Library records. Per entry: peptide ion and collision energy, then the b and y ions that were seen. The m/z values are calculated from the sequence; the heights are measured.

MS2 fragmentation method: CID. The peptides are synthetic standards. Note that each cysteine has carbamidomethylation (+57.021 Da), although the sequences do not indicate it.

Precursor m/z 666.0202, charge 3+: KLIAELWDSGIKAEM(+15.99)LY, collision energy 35
```
* [295.165,3] [y2]
* [442.201,2] [y3]
* [485.274,2] [b8²⁺]
* [528.790,1] [b9²⁺]
* [555.350,1] [b5]
* [557.301,2] [b10²⁺]
* [613.843,3] [b11²⁺]
* [642.280,2] [y5]
* [713.409,2] [b13²⁺]
* [770.375,4] [y6]
* [777.930,7] [b14²⁺]
* [851.448,45] [b15²⁺]
* [854.513,2] [b7]
* [883.459,1] [y7]
* [907.990,100] [b16²⁺]
* [940.481,1] [y8]
* [969.540,2] [b8]
* [1113.594,1] [b10]
* [1226.678,2] [b11]
```

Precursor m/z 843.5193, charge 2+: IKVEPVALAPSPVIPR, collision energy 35
```
* [242.186,1] [b2]
* [272.172,4] [y2]
* [341.255,5] [b3]
* [385.256,17] [y3]
* [425.773,1] [b8²⁺]
* [470.297,11] [b4]
* [510.814,2] [y10²⁺]
* [553.334,2] [b11²⁺]
* [567.350,1] [b5]
* [581.377,10] [y5]
* [608.874,2] [y12²⁺]
* [666.419,6] [b6]
* [668.409,4] [y6]
* [673.396,2] [y13²⁺]
* [722.930,2] [y14²⁺]
* [737.456,12] [b7]
* [765.462,88] [y7]
* [786.977,15] [y15²⁺]
* [836.499,37] [y8]
* [850.540,6] [b8]
* [921.577,38] [b9]
* [949.583,28] [y9]
* [1018.630,1] [b10]
* [1020.620,22] [y10]
* [1105.662,5] [b11]
* [1119.688,5] [y11]
* [1216.741,100] [y12]
* [1301.783,3] [b13]
* [1345.784,17] [y13]
* [1414.867,9] [b14]
* [1444.852,20] [y14]
```

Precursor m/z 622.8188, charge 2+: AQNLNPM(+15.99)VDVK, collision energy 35
```
* [200.103,13] [b2]
* [246.181,8] [y2]
* [314.146,16] [b3]
* [361.208,12] [y3]
* [409.707,1] [y7²⁺]
* [427.230,22] [b4]
* [460.277,5] [y4]
* [523.271,7] [y9²⁺]
* [541.273,36] [b5]
* [587.300,2] [y10²⁺]
* [607.312,2] [y5]
* [704.365,100] [y6]
* [785.361,3] [b7]
* [818.408,70] [y7]
* [884.429,10] [b8]
* [931.492,18] [y8]
* [999.456,11] [b9]
* [1045.535,45] [y9]
* [1098.525,8] [b10]
```

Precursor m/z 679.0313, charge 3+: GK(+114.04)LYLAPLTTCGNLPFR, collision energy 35
```
* [288.661,3] [b4²⁺]
* [300.167,3] [b2]
* [322.187,3] [y2]
* [352.198,1] [y6²⁺]
* [413.251,9] [b3]
* [419.240,100] [y3]
* [429.248,5] [b7²⁺]
* [432.213,8] [y7²⁺]
* [482.737,11] [y8²⁺]
* [485.790,7] [b8²⁺]
* [532.324,20] [y4]
* [533.261,16] [y9²⁺]
* [536.313,15] [b9²⁺]
* [576.314,11] [b4]
* [586.837,10] [b10²⁺]
* [589.803,4] [y10²⁺]
* [638.329,99] [y11²⁺]
* [646.367,23] [y5]
* [666.853,44] [b11²⁺]
* [689.398,23] [b5]
* [695.363,4] [b12²⁺]
* [703.389,39] [y6]
* [730.390,6] [y13²⁺]
* [752.385,14] [b13²⁺]
* [760.435,54] [b6]
* [808.927,96] [b14²⁺]
* [811.922,11] [y14²⁺]
* [857.488,11] [b7]
* [863.419,27] [y7]
* [868.464,4] [y15²⁺]
* [930.987,5] [b16²⁺]
* [964.467,15] [y8]
* [970.572,9] [b8]
* [1065.515,7] [y9]
* [1071.620,6] [b9]
* [1172.667,3] [b10]
* [1275.651,1] [y11]
```

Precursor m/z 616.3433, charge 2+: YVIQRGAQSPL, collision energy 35
```
* [229.155,46] [y2]
* [263.139,10] [b2]
* [316.187,49] [y3]
* [359.206,1] [b6²⁺]
* [376.223,5] [b3]
* [394.724,2] [b7²⁺]
* [428.735,3] [y8²⁺]
* [444.245,8] [y4]
* [458.754,1] [b8²⁺]
* [485.277,38] [y9²⁺]
* [502.270,13] [b9²⁺]
* [504.282,7] [b4]
* [515.282,7] [y5]
* [534.812,22] [y10²⁺]
* [550.796,23] [b10²⁺]
* [572.304,24] [y6]
* [660.383,19] [b5]
* [717.404,6] [b6]
* [728.405,14] [y7]
* [788.441,20] [b7]
* [856.464,18] [y8]
* [916.500,98] [b8]
* [969.548,36] [y9]
* [1003.532,100] [b9]
```

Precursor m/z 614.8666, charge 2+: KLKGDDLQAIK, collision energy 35
```
* [242.186,18] [b2]
* [260.197,7] [y2]
* [331.234,11] [y3]
* [370.281,15] [b3]
* [385.724,3] [b7²⁺]
* [427.303,3] [b4]
* [430.230,1] [y8²⁺]
* [449.753,5] [b8²⁺]
* [459.293,5] [y4]
* [485.272,28] [b9²⁺]
* [494.277,81] [y9²⁺]
* [541.814,18] [b10²⁺]
* [542.330,23] [b5]
* [550.819,65] [y10²⁺]
* [572.377,46] [y5]
* [657.357,34] [b6]
* [687.404,25] [y6]
* [770.441,8] [b7]
* [802.430,8] [y7]
* [859.452,100] [y8]
* [898.499,15] [b8]
* [969.536,27] [b9]
* [987.547,61] [y9]
* [1082.620,40] [b10]
* [1100.631,35] [y10]
```

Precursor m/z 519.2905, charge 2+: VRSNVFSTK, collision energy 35
```
* [147.113,2] [y1]
* [248.160,24] [y2]
* [256.177,8] [b2]
* [335.193,37] [y3]
* [343.209,4] [b3]
* [352.198,1] [b6²⁺]
* [391.706,2] [y7²⁺]
* [395.714,2] [b7²⁺]
* [446.238,5] [b8²⁺]
* [457.252,12] [b4]
* [469.756,8] [y8²⁺]
* [482.261,29] [y4]
* [556.320,55] [b5]
* [581.329,5] [y5]
* [695.372,5] [y6]
* [703.389,100] [b6]
* [782.404,27] [y7]
* [790.421,65] [b7]
* [891.468,63] [b8]
```

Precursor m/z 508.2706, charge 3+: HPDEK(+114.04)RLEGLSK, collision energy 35
```
* [174.118,1] [y3²⁺]
* [234.145,8] [y2]
* [235.119,10] [b2]
* [240.098,1] [b4²⁺]
* [347.229,2] [y3]
* [350.146,4] [b3]
* [401.743,3] [y7²⁺]
* [404.250,6] [y4]
* [439.217,4] [b6²⁺]
* [479.188,13] [b4]
* [495.759,7] [b7²⁺]
* [522.812,29] [y8²⁺]
* [533.293,2] [y5]
* [560.281,5] [b8²⁺]
* [587.333,17] [y9²⁺]
* [588.791,5] [b9²⁺]
* [645.333,37] [b10²⁺]
* [646.377,10] [y6]
* [688.849,15] [b11²⁺]
* [693.373,100] [y11²⁺]
* [802.478,2] [y7]
```

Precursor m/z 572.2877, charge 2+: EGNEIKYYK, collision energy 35
```
* [301.114,4] [b3]
* [310.176,27] [y2]
* [357.713,5] [y5²⁺]
* [422.234,1] [y6²⁺]
* [430.157,9] [b4]
* [473.239,59] [y3]
* [479.256,28] [y7²⁺]
* [499.235,5] [b8²⁺]
* [507.766,100] [y8²⁺]
* [543.241,9] [b5]
* [601.334,52] [y4]
* [671.336,3] [b6]
* [714.419,58] [y5]
* [834.399,14] [b7]
* [843.461,15] [y6]
* [957.504,5] [y7]
* [997.463,35] [b8]
* [1014.525,1] [y8]
```

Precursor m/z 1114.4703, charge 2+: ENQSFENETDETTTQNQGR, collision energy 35
```
* [360.199,10] [y3]
* [372.151,4] [b3]
* [459.183,3] [b4]
* [474.242,49] [y4]
* [602.300,40] [y5]
* [606.252,6] [b5]
* [625.784,1] [y11²⁺]
* [690.305,5] [y12²⁺]
* [703.348,79] [y6]
* [735.294,6] [b6]
* [747.327,2] [y13²⁺]
* [804.396,84] [y7]
* [849.337,5] [b7]
* [885.382,4] [y15²⁺]
* [905.444,100] [y8]
* [928.898,13] [y16²⁺]
* [978.380,10] [b8]
* [992.928,18] [y17²⁺]
* [1034.486,45] [y9]
* [1049.949,3] [y18²⁺]
* [1079.428,24] [b9]
* [1149.513,49] [y10]
* [1194.455,13] [b10]
* [1250.561,67] [y11]
* [1323.497,19] [b11]
* [1379.603,41] [y12]
* [1424.545,12] [b12]
* [1493.646,52] [y13]
* [1525.593,10] [b13]
* [1622.689,40] [y14]
* [1626.640,10] [b14]
* [1754.699,13] [b15]
* [1769.757,17] [y15]
* [1856.789,10] [y16]
* [1868.742,8] [b16]
* [1996.800,7] [b17]
```